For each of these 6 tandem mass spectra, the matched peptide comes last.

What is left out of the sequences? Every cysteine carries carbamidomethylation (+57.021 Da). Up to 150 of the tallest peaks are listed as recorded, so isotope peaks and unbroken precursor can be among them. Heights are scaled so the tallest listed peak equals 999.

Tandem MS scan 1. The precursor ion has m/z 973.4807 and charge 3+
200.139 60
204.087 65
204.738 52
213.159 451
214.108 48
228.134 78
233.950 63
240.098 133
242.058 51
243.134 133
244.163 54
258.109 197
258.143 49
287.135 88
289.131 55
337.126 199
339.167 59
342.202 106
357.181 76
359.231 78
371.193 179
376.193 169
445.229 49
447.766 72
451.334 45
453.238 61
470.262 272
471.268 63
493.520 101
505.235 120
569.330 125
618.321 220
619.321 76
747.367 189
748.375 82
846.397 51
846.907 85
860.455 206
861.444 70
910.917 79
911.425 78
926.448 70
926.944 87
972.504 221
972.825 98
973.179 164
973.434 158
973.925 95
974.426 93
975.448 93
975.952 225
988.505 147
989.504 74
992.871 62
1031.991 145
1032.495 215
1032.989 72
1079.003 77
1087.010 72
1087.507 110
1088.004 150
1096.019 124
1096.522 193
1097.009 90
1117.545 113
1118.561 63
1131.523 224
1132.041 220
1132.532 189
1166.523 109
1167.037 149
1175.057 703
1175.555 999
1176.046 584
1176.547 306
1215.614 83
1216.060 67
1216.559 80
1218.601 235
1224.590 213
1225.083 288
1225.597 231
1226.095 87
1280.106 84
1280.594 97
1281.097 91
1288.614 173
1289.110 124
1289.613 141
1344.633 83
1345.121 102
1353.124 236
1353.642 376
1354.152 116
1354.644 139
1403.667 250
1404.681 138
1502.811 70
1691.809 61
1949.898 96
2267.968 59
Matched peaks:
1175.555	y20 2+ M+1
1175.057	y20 2+
1176.046	y20 2+ M+2
213.159	b2
1353.642	y23 2+ M+1
1176.547	y20 2+ M+3
1225.083	y21 2+ M+1
470.262	b4
1403.667	y12
1353.124	y23 2+
1218.601	y10
1225.597	y21 2+ M+2
975.952	y16 2+ M+1
1131.523	y19 2+
1132.041	y19 2+ M+1
618.321	y5
1032.495	y17 2+ M+1
1224.590	y21 2+
860.455	y7
258.109	internal-EQ
1096.522	y18 2+ M+1
747.367	y6
1132.532	y19 2+ M+2
371.193	internal-LEQ
1288.614	y22 2+
376.193	y3
1088.004	y18-NH3 2+ M+1
1167.037	y20-NH3 2+ M+1
988.505	y8
1031.991	y17 2+
1289.613	y22 2+ M+2
1354.644	y23 2+ M+3
1404.681	y12 M+1
243.134	internal-LE
240.098	internal-EQ-H2O
569.330	b5
1289.110	y22 2+ M+1
1096.019	y18 2+
505.235	y4
1354.152	y23 2+ M+2
1117.545	y9
1087.507	y18-NH3 2+
1166.523	y20-NH3 2+
342.202	b3
1345.121	y23-NH3 2+ M+1
1280.594	y22-NH3 2+ M+1
1949.898	y16
975.448	y16 2+
1281.097	y22-NH3 2+ M+2
1097.009	y18 2+ M+2
287.135	internal-SAQ
1226.095	y21 2+ M+3
846.907	y14 2+ M+1
1280.106	y22-NH3 2+
1344.633	y23-NH3 2+
748.375	y6 M+1
1216.559	y21-NH3 2+ M+1
910.917	y15 2+
228.134	internal-QV
911.425	y15 2+ M+1
357.181	internal-EQV
619.321	y5 M+1
989.504	y8 M+1
1032.989	y17 2+ M+2
1087.010	y18-H2O 2+
861.444	y7 M+1
1216.060	y21-NH3 2+
471.268	b4 M+1
1118.561	y9 M+1
1691.809	y14
453.238	b4-NH3
200.139	internal-QV-CO
339.167	internal-EQV-H2O
289.131	internal-CK
846.397	y14 2+
258.143	internal-VSA
Shortlist:
- VLEQVSAQLEECKGQTEQLELENSR via the M+1 peak: near certain, 99%
Share of listed intensity explained: 85%

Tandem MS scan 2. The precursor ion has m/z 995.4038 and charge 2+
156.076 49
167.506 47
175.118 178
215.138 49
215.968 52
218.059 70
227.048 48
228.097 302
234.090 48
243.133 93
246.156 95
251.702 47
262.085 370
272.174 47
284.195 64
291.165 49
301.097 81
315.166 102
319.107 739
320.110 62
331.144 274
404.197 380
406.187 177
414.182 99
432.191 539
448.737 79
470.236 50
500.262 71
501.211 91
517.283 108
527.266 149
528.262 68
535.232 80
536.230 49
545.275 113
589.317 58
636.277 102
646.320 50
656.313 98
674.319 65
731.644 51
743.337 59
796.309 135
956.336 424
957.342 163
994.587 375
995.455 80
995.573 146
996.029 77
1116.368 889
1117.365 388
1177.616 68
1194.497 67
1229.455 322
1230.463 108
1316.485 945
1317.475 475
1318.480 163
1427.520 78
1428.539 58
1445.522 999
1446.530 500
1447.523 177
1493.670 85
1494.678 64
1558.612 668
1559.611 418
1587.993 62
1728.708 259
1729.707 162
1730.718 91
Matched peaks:
1445.522	y11
1316.485	y10
1116.368	y8
319.107	b3
1558.612	y12
432.191	b4
1446.530	y11 M+1
1317.475	y10 M+1
956.336	y7
1559.611	y12 M+1
1117.365	y8 M+1
404.197	a4
262.085	b2
1229.455	y9
331.144	internal-CGL
1728.708	y14
175.118	y1
406.187	y3
1447.523	y11 M+2
1318.480	y10 M+2
957.342	y7 M+1
1729.707	y14 M+1
527.266	b5-H2O
796.309	y6
545.275	b5
517.283	a5
1230.463	y9 M+1
636.277	y5
414.182	b4-H2O
656.313	b6-H2O
246.156	y2
243.133	internal-LE
1730.718	y14 M+2
301.097	b3-H2O
535.232	y4
1427.520	y11-H2O
218.059	internal-CG
528.262	b5-H2O M+1
1194.497	b10
674.319	b6
284.195	internal-GLL
320.110	b3 M+1
743.337	b7-H2O
1428.539	y11-H2O M+1
646.320	a6
215.138	internal-LE-CO
536.230	y4 M+1
234.090	a2
Shortlist:
- TCGLLESLCCCTECAR: near certain, 99%
Share of listed intensity explained: 85%

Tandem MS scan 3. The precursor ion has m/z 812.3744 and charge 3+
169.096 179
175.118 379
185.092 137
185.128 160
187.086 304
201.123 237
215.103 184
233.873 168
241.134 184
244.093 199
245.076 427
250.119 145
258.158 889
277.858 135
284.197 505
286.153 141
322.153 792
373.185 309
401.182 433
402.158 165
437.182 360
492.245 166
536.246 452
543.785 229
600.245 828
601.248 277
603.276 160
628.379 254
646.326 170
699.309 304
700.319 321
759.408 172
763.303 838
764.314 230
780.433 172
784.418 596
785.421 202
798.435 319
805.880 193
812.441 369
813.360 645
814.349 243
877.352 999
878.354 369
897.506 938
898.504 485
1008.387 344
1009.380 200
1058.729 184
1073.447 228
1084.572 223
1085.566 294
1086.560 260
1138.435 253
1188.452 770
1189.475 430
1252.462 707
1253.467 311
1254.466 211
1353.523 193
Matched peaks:
877.352	y6
897.506	b9
258.158	y2-CH4SO
763.303	y5
600.245	y4
322.153	y2
1188.452	y9-CH4SO
1252.462	y9
813.360	y6-CH4SO
284.197	b3
898.504	b9 M+1
536.246	y4-CH4SO
401.182	internal-WVD
1189.475	y9-CH4SO M+1
245.076	internal-DE
175.118	y1
878.354	y6 M+1
437.182	y3
1008.387	y7
700.319	y5-CH4SO M+1
798.435	b8
1253.467	y9 M+1
373.185	y3-CH4SO
699.309	y5-CH4SO
601.248	y4 M+1
764.314	y5 M+1
1073.447	y8-CH4SO
1254.466	y9 M+2
1009.380	y7 M+1
244.093	internal-DQ
215.103	internal-VD
780.433	b8-H2O
402.158	internal-DQSA
286.153	internal-VW
Shortlist:
- IGILDQSAVWVDEMNYYDM[Oxidation]R via the M+1 peak: near certain, 99%
Share of listed intensity explained: 72%

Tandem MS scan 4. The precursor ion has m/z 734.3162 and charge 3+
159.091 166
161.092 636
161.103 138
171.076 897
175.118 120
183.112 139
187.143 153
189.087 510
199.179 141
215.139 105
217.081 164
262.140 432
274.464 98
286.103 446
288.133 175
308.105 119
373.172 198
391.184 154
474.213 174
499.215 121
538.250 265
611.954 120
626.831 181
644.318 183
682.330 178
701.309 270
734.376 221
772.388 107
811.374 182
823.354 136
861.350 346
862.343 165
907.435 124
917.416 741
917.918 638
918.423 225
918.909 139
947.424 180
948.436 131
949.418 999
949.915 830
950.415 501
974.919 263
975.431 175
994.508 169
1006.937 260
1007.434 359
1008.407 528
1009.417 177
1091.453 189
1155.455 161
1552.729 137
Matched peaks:
949.418	y14 2+
171.076	b2-H2O
949.915	y14 2+ M+1
917.416	y14-CH4SO 2+
917.918	y14-CH4SO 2+ M+1
161.092	a2
1008.407	y7
189.087	b2
950.415	y14 2+ M+2
286.103	b3-H2O
262.140	y2
1007.434	y15 2+ M+1
861.350	y6
701.309	y5
538.250	y4
974.919	y15-CH4SO 2+
1006.937	y15 2+
918.423	y14-CH4SO 2+ M+2
373.172	y3-H2O
1091.453	y8-CH4SO
644.318	internal-PDRFQ
947.424	b8
1009.417	y7 M+1
975.431	y15-CH4SO 2+ M+1
474.213	b8 2+
862.343	y6 M+1
217.081	internal-TD
1155.455	y8
391.184	y3
918.909	y14-CH4SO 2+ M+3
823.354	b13-H2O 2+
948.436	b8 M+1
308.105	internal-FC
Shortlist:
- STDPDRFQVM[Oxidation]FCYFEDK: near certain, 99%
Share of listed intensity explained: 81%

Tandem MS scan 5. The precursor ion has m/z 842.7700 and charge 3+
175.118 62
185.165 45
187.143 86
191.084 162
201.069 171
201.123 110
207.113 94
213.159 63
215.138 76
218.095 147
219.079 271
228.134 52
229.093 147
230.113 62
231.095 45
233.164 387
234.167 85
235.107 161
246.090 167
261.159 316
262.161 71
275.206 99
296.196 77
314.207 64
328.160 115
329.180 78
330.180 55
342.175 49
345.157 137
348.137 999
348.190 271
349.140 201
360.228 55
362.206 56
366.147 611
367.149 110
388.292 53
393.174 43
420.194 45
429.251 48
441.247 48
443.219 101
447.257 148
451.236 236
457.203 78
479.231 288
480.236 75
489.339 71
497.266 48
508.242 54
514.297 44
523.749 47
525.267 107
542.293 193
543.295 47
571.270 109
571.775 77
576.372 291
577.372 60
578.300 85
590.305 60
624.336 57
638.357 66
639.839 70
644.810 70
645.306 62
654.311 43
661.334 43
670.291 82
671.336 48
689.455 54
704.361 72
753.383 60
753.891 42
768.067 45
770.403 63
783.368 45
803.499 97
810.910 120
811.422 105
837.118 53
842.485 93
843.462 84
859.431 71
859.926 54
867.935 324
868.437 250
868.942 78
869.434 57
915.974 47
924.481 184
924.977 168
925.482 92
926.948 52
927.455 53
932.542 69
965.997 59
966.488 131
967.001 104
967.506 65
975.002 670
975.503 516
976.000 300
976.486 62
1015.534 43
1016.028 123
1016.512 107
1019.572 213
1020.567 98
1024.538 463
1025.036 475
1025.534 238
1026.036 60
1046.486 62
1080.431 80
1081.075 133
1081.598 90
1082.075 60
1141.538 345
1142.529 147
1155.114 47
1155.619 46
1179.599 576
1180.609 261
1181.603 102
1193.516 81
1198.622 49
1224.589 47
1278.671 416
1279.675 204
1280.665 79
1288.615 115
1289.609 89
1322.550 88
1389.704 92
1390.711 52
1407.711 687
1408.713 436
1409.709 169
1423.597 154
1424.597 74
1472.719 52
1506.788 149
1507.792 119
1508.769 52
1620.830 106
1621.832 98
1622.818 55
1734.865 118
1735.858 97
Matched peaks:
348.137	b3-H2O
1407.711	y12
975.002	y17 2+
366.147	b3
1179.599	y10
975.503	y17 2+ M+1
1025.036	y18 2+ M+1
1024.538	y18 2+
1408.713	y12 M+1
1278.671	y11
233.164	internal-FL-CO
867.935	y15 2+
261.159	internal-FL
976.000	y17 2+ M+2
576.372	y5
479.231	b4
219.079	b2
348.190	internal-SFL
1180.609	y10 M+1
868.437	y15 2+ M+1
1025.534	y18 2+ M+2
451.236	a4
1019.572	y9
1279.675	y11 M+1
349.140	b3-H2O M+1
924.481	y16 2+
201.069	b2-H2O
1409.709	y12 M+2
924.977	y16 2+ M+1
191.084	a2
235.107	internal-SF
1506.788	y13
447.257	internal-SFLV
229.093	internal-NN
1081.075	y19 2+
966.488	y17-NH3 2+
1016.028	y18-NH3 2+
810.910	y14 2+
1507.792	y13 M+1
1734.865	y15
328.160	internal-NNV
201.123	internal-VT
367.149	b3 M+1
1620.830	y14
811.422	y14 2+ M+1
967.001	y17-NH3 2+ M+1
1181.603	y10 M+2
443.219	internal-TLNN
275.206	y2
1020.567	y9 M+1
1621.832	y14 M+1
803.499	y7
1735.858	y15 M+1
207.113	internal-SF-CO
925.482	y16 2+ M+2
1389.704	y12-H2O
187.143	internal-TL-CO
234.167	internal-FL-CO M+1
578.300	b5
1280.665	y11 M+2
457.203	internal-NNVE
329.180	internal-TLN
868.942	y15 2+ M+2
296.196	internal-LVT-H2O
215.138	internal-TL
480.236	b4 M+1
704.361	y12 2+
262.161	internal-FL M+1
859.431	y15-NH3 2+
489.339	y4
639.839	y11 2+
932.542	y8
967.506	y17-NH3 2+ M+2
314.207	internal-LVT
213.159	internal-LV
1026.036	y18 2+ M+3
590.305	y10 2+
577.372	y5 M+1
965.997	y17-H2O 2+
869.434	y15 2+ M+3
330.180	internal-SFL-H2O
360.228	internal-FLV
1622.818	y14 M+2
689.455	y6
859.926	y15-NH3 2+ M+1
388.292	y3
1390.711	y12-H2O M+1
228.134	internal-LN
342.175	internal-LNN
441.247	internal-LNNV
915.974	y16-NH3 2+
185.165	internal-LV-CO
1015.534	y18-H2O 2+
661.334	b6-H2O
Shortlist:
- MSFLVTLNNVEVCSENISTLKK: near certain, 99%
Share of listed intensity explained: 79%

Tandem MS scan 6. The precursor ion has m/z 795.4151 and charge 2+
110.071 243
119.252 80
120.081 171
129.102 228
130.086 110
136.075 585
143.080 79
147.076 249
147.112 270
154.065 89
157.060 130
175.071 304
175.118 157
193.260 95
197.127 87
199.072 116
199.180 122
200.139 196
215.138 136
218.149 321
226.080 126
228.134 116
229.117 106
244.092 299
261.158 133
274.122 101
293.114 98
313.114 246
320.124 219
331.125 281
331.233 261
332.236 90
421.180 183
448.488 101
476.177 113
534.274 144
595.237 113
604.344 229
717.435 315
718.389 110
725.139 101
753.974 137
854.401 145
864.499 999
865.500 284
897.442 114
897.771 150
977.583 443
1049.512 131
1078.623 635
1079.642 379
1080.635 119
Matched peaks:
864.499	y7
1078.623	y9
136.075	Imm-Y
977.583	y8
1079.642	y9 M+1
218.149	y2
717.435	y6
175.071	b2
244.092	b3-H2O
865.500	y7 M+1
331.125	b4-H2O
147.112	y1
331.233	y3
147.076	a2
604.344	y5
129.102	y1-H2O
200.139	y2-H2O
120.081	Imm-F
534.274	internal-IFLC
215.138	internal-TI
261.158	internal-IF
157.060	b2-H2O
1080.635	y9 M+2
595.237	b6-H2O
130.086	y1-NH3
274.122	internal-LC
332.236	y3 M+1
197.127	internal-TI-H2O
Shortlist:
- SSSSYTIFLCILAK: near certain, 99%
Share of listed intensity explained: 71%

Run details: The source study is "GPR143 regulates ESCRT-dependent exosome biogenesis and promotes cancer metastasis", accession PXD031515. Material from Homo sapiens was analysed. MS used: Q Exactive.